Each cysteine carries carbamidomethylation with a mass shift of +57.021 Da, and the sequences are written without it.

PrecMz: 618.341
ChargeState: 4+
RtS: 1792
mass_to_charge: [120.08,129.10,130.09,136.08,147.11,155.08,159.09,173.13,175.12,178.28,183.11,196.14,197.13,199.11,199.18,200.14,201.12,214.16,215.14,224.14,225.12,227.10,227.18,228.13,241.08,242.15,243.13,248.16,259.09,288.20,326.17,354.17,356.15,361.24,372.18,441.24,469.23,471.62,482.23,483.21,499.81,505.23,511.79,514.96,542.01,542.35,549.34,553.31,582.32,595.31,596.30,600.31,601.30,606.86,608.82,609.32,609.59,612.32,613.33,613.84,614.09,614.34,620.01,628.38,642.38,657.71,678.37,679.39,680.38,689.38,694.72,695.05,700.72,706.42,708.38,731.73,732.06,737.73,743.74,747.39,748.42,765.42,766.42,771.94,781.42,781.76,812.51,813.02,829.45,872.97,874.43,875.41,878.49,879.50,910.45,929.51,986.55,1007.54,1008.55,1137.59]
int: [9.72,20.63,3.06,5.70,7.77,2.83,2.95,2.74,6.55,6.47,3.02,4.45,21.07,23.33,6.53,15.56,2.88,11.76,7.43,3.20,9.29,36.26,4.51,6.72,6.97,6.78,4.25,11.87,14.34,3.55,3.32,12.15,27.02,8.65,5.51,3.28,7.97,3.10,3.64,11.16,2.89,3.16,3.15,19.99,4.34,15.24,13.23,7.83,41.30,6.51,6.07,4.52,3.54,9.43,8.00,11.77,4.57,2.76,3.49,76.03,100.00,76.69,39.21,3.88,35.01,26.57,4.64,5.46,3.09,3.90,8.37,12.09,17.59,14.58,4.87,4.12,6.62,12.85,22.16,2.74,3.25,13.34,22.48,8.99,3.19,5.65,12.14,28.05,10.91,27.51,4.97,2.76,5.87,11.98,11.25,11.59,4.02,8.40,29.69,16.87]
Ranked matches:
1) QLEELLSDMKADVTRLPATIAR: 0.99
Chemical formula: C106H184N30O35S
Share of listed intensity explained: 60%
Bonds covered: 15 of 21
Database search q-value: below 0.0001
Species: Mus musculus
Neutral mass: 2469.335 Da
Fragment matches: y1+ +R at 175.12; y6+ at 628.38; y9++ +TRL at 499.81; y10++ +V at 549.34; y11++ +D at 606.86; y12++ +A at 642.38; y13++ +K at 706.42; y14++ +M at 771.94; y14+++ at 514.96; y15++ +D at 829.45; y15+++ at 553.31; y16++ +S at 872.97; y16+++ at 582.32; y17++ +L at 929.51; y17+++ at 620.01; y18+++ +L at 657.71; y19+++ +E at 700.72; y20+++ +E at 743.74; y21+++ +L at 781.42; b2+ +QL at 242.15; b2-H2O+ at 224.14; b2-NH3+ at 225.12; b3-NH3+ at 354.17; b4-H2O+ at 482.23; b4-NH3+ at 483.21; b5-H2O+ at 595.31; b8-H2O+ at 910.45; a2+ at 214.16; p-H2O++++ at 613.84; p-NH3++++ at 614.09; internal-LS-CO at 173.13; internal-LS-H2O at 183.11; internal-TI-H2O at 197.13; internal-LL-CO at 199.18; internal-KA at 200.14; internal-LS at 201.12; internal-TI at 215.14; internal-LL at 227.18; internal-EE-H2O at 241.08; internal-LE at 243.13; internal-EE at 259.09; internal-LEE at 372.18; p-NH3++++ isotope at 614.34

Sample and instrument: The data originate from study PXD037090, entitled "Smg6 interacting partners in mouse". Source organism: Mus musculus. The study asks how the NMD endonuclease SMG6 acts in male germ cells and whether it links to the chromatoid body and the piRNA pathway. Testis lysates from adult mice were immunoprecipitated with anti-SMG6, anti-SMG7 or rabbit IgG control, and the bound proteins were identified by mass spectrometry. Sample details: material: chromatoid body from testis; genotype: Smg6 germ-cell conditional knockout (Ngn3-Cre); extract: DDX4 immunoprecipitation (chromatoid body isolation). Enzymatic digestion was performed using trypsin. The spectra come from LTQ Orbitrap Elite, and fragmentation was by HCD.